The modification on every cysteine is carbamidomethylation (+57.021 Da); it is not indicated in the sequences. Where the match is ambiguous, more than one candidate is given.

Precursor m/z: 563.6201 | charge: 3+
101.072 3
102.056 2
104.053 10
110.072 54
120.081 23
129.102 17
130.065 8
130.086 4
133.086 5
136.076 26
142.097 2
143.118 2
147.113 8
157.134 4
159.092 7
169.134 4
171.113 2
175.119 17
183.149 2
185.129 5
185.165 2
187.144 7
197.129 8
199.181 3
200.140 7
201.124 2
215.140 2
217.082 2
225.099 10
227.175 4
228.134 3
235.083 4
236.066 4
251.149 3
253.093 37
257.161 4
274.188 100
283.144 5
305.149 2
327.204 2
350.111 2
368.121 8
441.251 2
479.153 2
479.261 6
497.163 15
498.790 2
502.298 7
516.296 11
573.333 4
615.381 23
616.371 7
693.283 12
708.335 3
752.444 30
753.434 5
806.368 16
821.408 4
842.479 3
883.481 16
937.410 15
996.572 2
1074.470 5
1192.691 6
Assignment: DHDEPVLMHLIDVR, near certain
Formula: C73H117N21O23S
Calculated monoisotopic mass: 1687.8352 Da
Precursor error: +1.9 ppm
Bonds covered: 10 of 13
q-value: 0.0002
Source protein: Nucleosome assembly protein, putative (Tb10.61.1330, Q387Z3)
Residues whose order the peaks leave open: D1-H2, P5-V6, I11-D12
Fragment ions: 274.188 y2, 110.072 immonium H, 253.093 b2, 752.444 y6, 615.381 y5, 175.119 y1, 883.481 y7, 806.368 b7, 497.163 b4, 937.410 b8, 693.283 b6, 225.099 a2, 104.053 immonium M, 197.129 int(PV), 368.121 b3, 502.298 y4, 479.261 int(HLID), 1192.691 y10, 1074.470 b9, 257.161 y2-NH3, 169.134 int(PV-CO), 235.083 b2-H2O, 227.175 int(LI), 251.149 int(HL), 708.335 b12++, 199.181 int(LI-CO), 996.572 y8, 102.056 immonium E, 479.153 b4-H2O, 441.251 y11+++, 350.111 b3-H2O, 498.790 y8++

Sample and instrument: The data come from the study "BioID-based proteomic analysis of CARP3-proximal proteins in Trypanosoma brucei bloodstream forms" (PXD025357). Taxonomy: Trypanosoma brucei. Experimental condition: material: cells; time: bloodstream form. The digest was prepared with trypsin. Spectra from Q Exactive. Charge deconvolution was applied to those fragments whose charge was readable.